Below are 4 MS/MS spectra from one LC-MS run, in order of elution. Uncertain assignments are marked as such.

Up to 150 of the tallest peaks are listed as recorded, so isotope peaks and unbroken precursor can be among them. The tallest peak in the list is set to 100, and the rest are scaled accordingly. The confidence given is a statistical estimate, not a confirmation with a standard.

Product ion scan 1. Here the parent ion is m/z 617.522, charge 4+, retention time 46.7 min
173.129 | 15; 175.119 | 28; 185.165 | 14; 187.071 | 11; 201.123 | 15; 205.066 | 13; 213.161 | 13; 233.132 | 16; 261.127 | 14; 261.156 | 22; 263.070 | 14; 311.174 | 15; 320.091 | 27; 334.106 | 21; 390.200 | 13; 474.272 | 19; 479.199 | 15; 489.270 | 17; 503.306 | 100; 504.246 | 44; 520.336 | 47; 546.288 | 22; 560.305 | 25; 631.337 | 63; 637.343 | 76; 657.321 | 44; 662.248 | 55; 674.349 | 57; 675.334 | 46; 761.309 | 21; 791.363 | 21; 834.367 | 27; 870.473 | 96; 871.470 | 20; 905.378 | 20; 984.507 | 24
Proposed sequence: AM(+15.99)DAEAGVM(+15.99)IS(+79.97)ASHNPVQDNGIK [65%]; or AM(+15.99)DAEAGVM(+15.99)ISAS(+79.97)HNPVQDNGIK [25%]
These differ only in where the modification sits.
Protein's organism: Bacillus subtilis
Observed mass: 2466.059 Da
Fragment matches under the best match:
334.106,b3
546.288,y5
657.321,y6-NH3
662.248,b7
674.349,y6
761.309,b8
870.473,y8
871.470,y8 M+1
984.507,y9

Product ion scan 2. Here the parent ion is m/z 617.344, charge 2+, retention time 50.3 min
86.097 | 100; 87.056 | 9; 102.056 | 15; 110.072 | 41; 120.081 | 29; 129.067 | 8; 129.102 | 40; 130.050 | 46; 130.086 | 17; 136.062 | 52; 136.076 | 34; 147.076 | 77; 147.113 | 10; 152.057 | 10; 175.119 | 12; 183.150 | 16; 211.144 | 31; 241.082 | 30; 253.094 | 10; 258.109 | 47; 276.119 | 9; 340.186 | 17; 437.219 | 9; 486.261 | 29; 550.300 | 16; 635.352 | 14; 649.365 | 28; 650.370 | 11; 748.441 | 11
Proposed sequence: LLHDAVVPLEQ [99%]
PTMs: none
Explained intensity: 66%
Protein's organism: Bacillus subtilis
Observed mass: 1232.673 Da
Fragment matches:
86.097,Imm-L/I
102.056,Imm-E
110.072,Imm-H
129.067,y1-H2O
130.050,y1-NH3
147.076,y1
183.150,int. PL-CO
211.144,int. PL
253.094,int. HD
258.109,y2-H2O
276.119,y2
340.186,int. PLE
486.261,y4
550.300,b5
649.365,b6
650.370,b6 M+1
748.441,b7

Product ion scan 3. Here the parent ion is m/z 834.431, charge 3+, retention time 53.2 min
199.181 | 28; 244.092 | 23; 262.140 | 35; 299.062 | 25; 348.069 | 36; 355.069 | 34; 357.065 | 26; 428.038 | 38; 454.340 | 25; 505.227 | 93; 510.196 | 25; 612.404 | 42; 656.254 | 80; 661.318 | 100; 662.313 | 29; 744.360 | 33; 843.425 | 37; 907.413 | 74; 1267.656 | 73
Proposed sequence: KVIISAPANEEDITIVM(+15.99)GVNEDK [90%]
PTMs: oxidation on M17
Explained intensity: 68%
Protein's organism: Bacillus subtilis
Observed mass: 2500.271 Da
Fragment matches:
244.092,int. NE
262.140,y2
454.340,b4
505.227,y4
612.404,b6
656.254,int. PANEED
661.318,y6
843.425,y8-CH4SO
907.413,y8
1267.656,b12

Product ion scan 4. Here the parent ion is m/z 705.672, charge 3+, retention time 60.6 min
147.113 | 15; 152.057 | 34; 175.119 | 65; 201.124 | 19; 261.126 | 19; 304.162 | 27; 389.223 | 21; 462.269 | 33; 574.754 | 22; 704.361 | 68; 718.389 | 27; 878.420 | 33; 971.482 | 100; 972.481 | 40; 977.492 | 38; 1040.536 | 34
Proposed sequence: KPYVMVC(+57.02)VPSGIT(+79.97)AVEER [65%]; or KPYVMVC(+57.02)VPS(+79.97)GITAVEER [25%]
These differ only in where the modification sits.
Protein's organism: Bacillus subtilis
Observed mass: 2113.994 Da
Fragment matches under the best match:
175.119,y1
304.162,y2
389.223,b3
718.389,b6
878.420,b7
977.492,b8
1040.536,y10-H3PO4

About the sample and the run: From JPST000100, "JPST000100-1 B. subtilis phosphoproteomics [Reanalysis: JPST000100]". In terms of species, the sample is from Bacillus subtilis. Sample details: extract: phosphopeptide enrichment. Proteins were proteolysed with trypsin. The peptides were measured on TripleTOF 5600.